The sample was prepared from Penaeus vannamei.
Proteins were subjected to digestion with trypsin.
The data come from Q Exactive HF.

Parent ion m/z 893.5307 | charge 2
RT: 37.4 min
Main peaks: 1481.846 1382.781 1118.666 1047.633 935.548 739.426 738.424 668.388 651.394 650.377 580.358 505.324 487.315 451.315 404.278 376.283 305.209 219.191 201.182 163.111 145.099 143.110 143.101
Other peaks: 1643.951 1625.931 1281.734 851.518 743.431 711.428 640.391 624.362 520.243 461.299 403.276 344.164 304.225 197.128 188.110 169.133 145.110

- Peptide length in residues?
  It contains 11 residues.

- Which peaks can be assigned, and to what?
  169.133: int. PV-CO; 197.128: int. PV; 305.209: whole tag; 376.283: a1; 404.278: b1; 451.315: y1; 487.315: b2-H2O; 505.324: b2; 580.358: y2; 640.391: a3; 650.377: b3-H2O; 651.394: y3; 668.388: b3; 711.428: a4; 738.424: y4; 739.426: b4; 851.518: y5; 935.548: b6; 1047.633: y7; 1118.666: y8; 1281.734: y9; 1382.781: y10

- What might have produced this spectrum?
  [iTRAQ8plex]-VTYAPVISAEK[iTRAQ8plex] - 99%

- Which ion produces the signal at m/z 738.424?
  It is y4 at m/z 738.424: the last 4 residues (SAEK), charge 1+.

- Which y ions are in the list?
  y1, y2, y3, y4, y5, y7, y8, y9 and y10.